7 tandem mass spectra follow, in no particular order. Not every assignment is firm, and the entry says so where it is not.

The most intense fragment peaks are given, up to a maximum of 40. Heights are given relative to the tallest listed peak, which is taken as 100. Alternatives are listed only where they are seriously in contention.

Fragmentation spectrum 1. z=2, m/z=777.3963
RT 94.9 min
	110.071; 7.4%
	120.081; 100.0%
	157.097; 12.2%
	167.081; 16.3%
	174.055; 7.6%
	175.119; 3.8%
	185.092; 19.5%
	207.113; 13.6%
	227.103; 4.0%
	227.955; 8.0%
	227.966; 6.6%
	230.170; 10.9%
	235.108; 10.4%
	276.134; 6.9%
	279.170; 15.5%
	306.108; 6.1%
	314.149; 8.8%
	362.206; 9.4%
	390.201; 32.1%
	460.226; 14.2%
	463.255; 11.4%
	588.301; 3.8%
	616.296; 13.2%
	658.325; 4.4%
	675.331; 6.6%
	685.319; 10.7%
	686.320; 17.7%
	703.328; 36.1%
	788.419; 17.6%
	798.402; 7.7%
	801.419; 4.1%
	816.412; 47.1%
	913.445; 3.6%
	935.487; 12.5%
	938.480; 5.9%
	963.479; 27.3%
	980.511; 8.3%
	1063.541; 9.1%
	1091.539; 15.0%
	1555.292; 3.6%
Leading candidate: [+229.1629]-C[+57.0215]PESLFQPSFL
Estimated probability: 0.99
Alternatives: none in contention
Modifications: a TMT 6/10/11-plex tag on the N-terminus and carbamidomethylation on C1
Elemental formula: C69[13C]4H109N14[15N]O20S
Measured neutral mass: 1552.778 Da
Matched peaks:
| m/z | ion |
|---|---|
| 120.081 | F immonium |
| 157.097 | PS-CO internal |
| 167.081 | PS-H2O internal |
| 185.092 | PS internal |
| 207.113 | SF-CO internal |
| 227.103 | PE internal |
| 230.170 | intact tag |
| 235.108 | SF internal |
| 276.134 | FQ internal |
| 279.170 | y2 |
| 362.206 | a1 |
| 390.201 | b1 |
| 463.255 | y4 |
| 588.301 | a3 |
| 616.296 | b3 |
| 675.331 | a4 |
| 685.319 | b4-H2O |
| 703.328 | b4 |
| 788.419 | a5 |
| 798.402 | b5-H2O |
| 816.412 | b5 |
| 935.487 | a6 |
| 963.479 | b6 |
| 1063.541 | a7 |
| 1091.539 | b7 |

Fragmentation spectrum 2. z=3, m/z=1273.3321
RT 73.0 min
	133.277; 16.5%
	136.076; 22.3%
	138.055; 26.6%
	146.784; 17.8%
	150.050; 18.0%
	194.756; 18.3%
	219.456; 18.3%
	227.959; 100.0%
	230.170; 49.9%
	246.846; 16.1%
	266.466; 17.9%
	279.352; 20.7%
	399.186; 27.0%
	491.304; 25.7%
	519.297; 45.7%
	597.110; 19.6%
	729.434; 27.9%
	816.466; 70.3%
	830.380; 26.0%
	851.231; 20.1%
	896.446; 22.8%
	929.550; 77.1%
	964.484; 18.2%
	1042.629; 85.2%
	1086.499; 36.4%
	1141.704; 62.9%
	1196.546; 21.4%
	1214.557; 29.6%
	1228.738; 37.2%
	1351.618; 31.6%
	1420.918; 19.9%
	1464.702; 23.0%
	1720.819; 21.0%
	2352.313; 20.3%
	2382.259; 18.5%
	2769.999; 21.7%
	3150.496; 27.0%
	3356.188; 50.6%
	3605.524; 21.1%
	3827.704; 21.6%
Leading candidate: [+229.1629]-STTPISLIVSPTAELTQQQQLHQQQNAGQGGNGR at M+1
Estimated probability: 0.90
Alternatives: none in contention
Modifications: a TMT 6/10/11-plex tag on the N-terminus
Elemental formula: C157[13C]4H267N50[15N]O56
Measured neutral mass: 3816.974 Da (M+1 peak)
Matched peaks:
| m/z | ion |
|---|---|
| 230.170 | intact tag |
| 399.186 | PTAE internal |
| 491.304 | a3 |
| 519.297 | b3 |
| 729.434 | b5 |
| 816.466 | b6 |
| 830.380 | y9 |
| 929.550 | b7 |
| 1042.629 | b8 |
| 1086.499 | y11 |
| 1141.704 | b9 |
| 1214.557 | y12 |
| 1228.738 | b10 |
| 1351.618 | y13 |
| 1464.702 | y14 |
| 1720.819 | y16 |

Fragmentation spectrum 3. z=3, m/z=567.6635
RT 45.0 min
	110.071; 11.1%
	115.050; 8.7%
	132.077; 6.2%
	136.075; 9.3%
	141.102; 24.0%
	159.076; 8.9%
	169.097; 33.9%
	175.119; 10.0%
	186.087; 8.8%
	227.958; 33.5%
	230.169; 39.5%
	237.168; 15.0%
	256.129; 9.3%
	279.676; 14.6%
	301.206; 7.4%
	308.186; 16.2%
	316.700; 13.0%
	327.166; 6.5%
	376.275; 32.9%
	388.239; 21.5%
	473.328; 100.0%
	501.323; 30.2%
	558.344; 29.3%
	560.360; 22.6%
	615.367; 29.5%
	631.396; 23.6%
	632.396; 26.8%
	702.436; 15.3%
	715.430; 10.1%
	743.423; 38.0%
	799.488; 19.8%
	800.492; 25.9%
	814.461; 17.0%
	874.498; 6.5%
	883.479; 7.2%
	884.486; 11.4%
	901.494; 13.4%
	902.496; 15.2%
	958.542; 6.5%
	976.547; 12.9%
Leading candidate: [+229.1629]-ASIGGQASPAASPK[+229.1629] at M+1
Estimated probability: 0.99
Alternatives: none in contention
Modifications: a TMT 6/10/11-plex tag on the N-terminus and a TMT 6/10/11-plex tag on K14
Elemental formula: C68[13C]8H128N18[15N]2O23
Measured neutral mass: 1699.969 Da (M+1 peak)
Matched peaks:
| m/z | ion |
|---|---|
| 115.050 | GG internal |
| 141.102 | PA-CO internal |
| 159.076 | AS internal |
| 169.097 | PA internal |
| 186.087 | GQ internal |
| 230.169 | intact tag |
| 237.168 | y2^2+ |
| 256.129 | ASP internal |
| 301.206 | b1 |
| 327.166 | ASPA internal |
| 376.275 | y1 |
| 388.239 | b2 |
| 473.328 | y2 |
| 501.323 | b3 |
| 558.344 | b4 |
| 560.360 | y3 |
| 615.367 | b5 |
| 631.396 | y4 |
| 632.396 | y4 isotope |
| 702.436 | y5 |
| 715.430 | a6 |
| 743.423 | b6 |
| 799.488 | y6 |
| 800.492 | y6 isotope |
| 814.461 | b7 |
| 883.479 | b8-H2O |
| 884.486 | b8-H2O isotope |
| 901.494 | b8 |
| 902.496 | b8 isotope |

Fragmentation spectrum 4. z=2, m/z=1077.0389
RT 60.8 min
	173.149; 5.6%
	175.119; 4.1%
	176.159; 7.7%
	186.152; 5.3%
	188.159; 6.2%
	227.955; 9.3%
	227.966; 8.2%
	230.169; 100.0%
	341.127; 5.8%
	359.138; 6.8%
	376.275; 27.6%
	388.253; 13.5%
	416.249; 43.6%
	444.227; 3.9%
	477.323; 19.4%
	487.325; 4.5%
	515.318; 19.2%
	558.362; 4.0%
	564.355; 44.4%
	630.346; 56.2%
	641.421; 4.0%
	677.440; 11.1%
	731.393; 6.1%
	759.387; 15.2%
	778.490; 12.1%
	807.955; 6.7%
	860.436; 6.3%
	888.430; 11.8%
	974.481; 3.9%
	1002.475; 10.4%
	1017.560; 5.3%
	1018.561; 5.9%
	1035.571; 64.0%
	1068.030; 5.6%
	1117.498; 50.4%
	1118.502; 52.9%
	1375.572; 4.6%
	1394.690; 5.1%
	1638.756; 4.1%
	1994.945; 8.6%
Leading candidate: [+229.1629]-WVDEENDPC[+57.0215]TISTK[+229.1629] at M+1
Estimated probability: 0.99
Alternatives: none in contention
Modifications: a TMT 6/10/11-plex tag on the N-terminus, carbamidomethylation on C9 and a TMT 6/10/11-plex tag on K14
Elemental formula: C87[13C]8H148N20[15N]2O32S
Measured neutral mass: 2152.063 Da (M+1 peak)
Matched peaks:
| m/z | ion |
|---|---|
| 230.169 | intact tag |
| 341.127 | PC[+57.0215]T-H2O internal |
| 359.138 | PC[+57.0215]T internal |
| 376.275 | y1 |
| 388.253 | a1 |
| 416.249 | b1 |
| 477.323 | y2 |
| 487.325 | a2 |
| 515.318 | b2 |
| 564.355 | y3 |
| 630.346 | b3 |
| 677.440 | y4 |
| 731.393 | a4 |
| 759.387 | b4 |
| 778.490 | y5 |
| 860.436 | a5 |
| 888.430 | b5 |
| 974.481 | a6 |
| 1002.475 | b6 |
| 1017.560 | y7-H2O |
| 1018.561 | y7-H2O isotope |
| 1035.571 | y7 |
| 1068.030 | precursor-NH3^2+ |
| 1117.498 | b7 |
| 1118.502 | b7 isotope |

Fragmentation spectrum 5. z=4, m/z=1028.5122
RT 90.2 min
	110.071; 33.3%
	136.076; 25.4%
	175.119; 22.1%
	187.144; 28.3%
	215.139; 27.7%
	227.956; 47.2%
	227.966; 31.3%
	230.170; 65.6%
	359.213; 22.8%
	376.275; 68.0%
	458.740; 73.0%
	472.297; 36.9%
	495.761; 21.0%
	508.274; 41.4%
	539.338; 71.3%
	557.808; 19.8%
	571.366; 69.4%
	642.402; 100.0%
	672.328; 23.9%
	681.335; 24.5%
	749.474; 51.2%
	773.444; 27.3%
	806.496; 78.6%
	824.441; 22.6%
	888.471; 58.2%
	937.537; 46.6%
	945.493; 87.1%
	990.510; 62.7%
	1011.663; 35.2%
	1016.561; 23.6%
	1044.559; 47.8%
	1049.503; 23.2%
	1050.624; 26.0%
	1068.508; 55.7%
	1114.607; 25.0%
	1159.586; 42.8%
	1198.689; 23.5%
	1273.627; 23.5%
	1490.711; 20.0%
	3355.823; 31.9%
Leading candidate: [+229.1629]-ELVAMDGVDNSEITLIDSNGC[+57.0215]PTDHFIMGPIYK[+229.1629] at M+1
Estimated probability: 0.75
Alternatives: [+229.1629]-ELVAMDGVDNSEITLIDSN[+0.9840]GC[+57.0215]PTDHFIMGPIYK[+229.1629] (prob. 0.20)
The 1 Da shift has two readings: isotope or deamidation.
Measured neutral mass: 4110.020 Da (M+1 peak)
Matched peaks for the leading candidate:
| m/z | ion |
|---|---|
| 110.071 | H immonium |
| 136.076 | Y immonium |
| 187.144 | IT-CO internal |
| 215.139 | IT internal |
| 230.170 | intact tag |
| 359.213 | b1 |
| 376.275 | y1 |
| 472.297 | b2 |
| 539.338 | y2 |
| 571.366 | b3 |
| 642.402 | b4 |
| 749.474 | y4 |
| 773.444 | b5 |
| 806.496 | y5 |
| 824.441 | y12^2+ |
| 888.471 | b6 |
| 937.537 | y6 |
| 945.493 | b7 |
| 1016.561 | a8 |
| 1044.559 | b8 |
| 1050.624 | y7 |
| 1159.586 | b9 |
| 1273.627 | b10 |

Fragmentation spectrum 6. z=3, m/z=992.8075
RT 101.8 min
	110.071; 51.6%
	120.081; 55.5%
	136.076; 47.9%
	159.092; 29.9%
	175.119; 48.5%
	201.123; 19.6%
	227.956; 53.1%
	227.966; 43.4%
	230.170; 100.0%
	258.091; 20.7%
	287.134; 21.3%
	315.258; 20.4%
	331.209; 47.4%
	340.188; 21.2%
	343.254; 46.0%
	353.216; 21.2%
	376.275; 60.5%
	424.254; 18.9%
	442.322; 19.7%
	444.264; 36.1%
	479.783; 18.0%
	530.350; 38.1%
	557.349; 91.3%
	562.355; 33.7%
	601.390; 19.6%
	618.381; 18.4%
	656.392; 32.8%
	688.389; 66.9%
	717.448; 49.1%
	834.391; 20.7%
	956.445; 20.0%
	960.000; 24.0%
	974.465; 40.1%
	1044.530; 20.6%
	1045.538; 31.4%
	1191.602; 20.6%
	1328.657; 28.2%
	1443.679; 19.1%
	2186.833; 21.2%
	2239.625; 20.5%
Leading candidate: [+229.1629]-IVDMPC[+57.0215]NEMNVDHFIQEVEDVGR at M+1
Estimated probability: 0.85
Alternatives: anything else (prob. 0.15)
Modifications: a TMT 6/10/11-plex tag on the N-terminus and carbamidomethylation on C6
Elemental formula: C123[13C]4H200N33[15N]O42S3
Measured neutral mass: 2975.401 Da (M+1 peak)
Matched peaks:
| m/z | ion |
|---|---|
| 110.071 | H immonium |
| 120.081 | F immonium |
| 175.119 | y1 |
| 230.170 | intact tag |
| 315.258 | a1 |
| 331.209 | y3 |
| 343.254 | b1 |
| 442.322 | b2 |
| 557.349 | b3 |
| 688.389 | b4 |
| 1044.530 | y9 |
| 1045.538 | y9 isotope |
| 1191.602 | y10 |
| 1328.657 | y11 |
| 1443.679 | y12 |

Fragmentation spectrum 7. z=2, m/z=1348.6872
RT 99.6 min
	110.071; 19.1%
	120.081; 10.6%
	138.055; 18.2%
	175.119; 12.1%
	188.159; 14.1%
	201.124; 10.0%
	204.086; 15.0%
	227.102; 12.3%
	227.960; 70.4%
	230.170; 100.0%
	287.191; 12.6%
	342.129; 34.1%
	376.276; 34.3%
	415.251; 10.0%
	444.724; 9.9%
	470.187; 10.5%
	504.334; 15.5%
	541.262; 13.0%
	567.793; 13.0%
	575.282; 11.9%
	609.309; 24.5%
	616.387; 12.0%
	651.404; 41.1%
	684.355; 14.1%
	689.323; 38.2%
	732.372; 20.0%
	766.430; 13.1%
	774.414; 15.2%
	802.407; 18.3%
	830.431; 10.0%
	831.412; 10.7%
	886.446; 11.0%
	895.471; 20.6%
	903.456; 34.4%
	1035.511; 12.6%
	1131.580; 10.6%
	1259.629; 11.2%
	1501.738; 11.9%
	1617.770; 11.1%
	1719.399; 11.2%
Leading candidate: [+229.1629]-GQC[+57.0215]NLTINELEDALEDFQK[+229.1629] at M+1
Estimated probability: 0.98
Alternatives: none in contention
Modifications: a TMT 6/10/11-plex tag on the N-terminus, carbamidomethylation on C3 and a TMT 6/10/11-plex tag on K19
Elemental formula: C110[13C]8H189N27[15N]2O40S
Measured neutral mass: 2695.360 Da (M+1 peak)
Matched peaks:
| m/z | ion |
|---|---|
| 120.081 | F immonium |
| 230.170 | intact tag |
| 287.191 | b1 |
| 376.276 | y1 |
| 415.251 | b2 |
| 504.334 | y2 |
| 575.282 | b3 |
| 651.404 | y3 |
| 689.323 | b4 |
| 766.430 | y4 |
| 774.414 | a5 |
| 802.407 | b5 |
| 831.412 | y12-H2O^2+ |
| 895.471 | y5 |
| 903.456 | b6 |
| 1259.629 | b9 |

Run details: The sample under study is from Drosophila melanogaster. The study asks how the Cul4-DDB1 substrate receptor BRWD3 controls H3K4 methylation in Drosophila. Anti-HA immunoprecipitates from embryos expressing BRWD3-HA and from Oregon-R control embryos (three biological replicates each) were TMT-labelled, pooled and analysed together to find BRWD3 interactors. Sample details: material: embryos; time: 18-24 h after egg laying; extract: anti-HA immunoprecipitation; mixed conditions: BRWD3-HA IP and Oregon-R control IP, 3 replicates each. Protease used: trypsin. Spectra were recorded on Orbitrap Fusion using HCD fragmentation.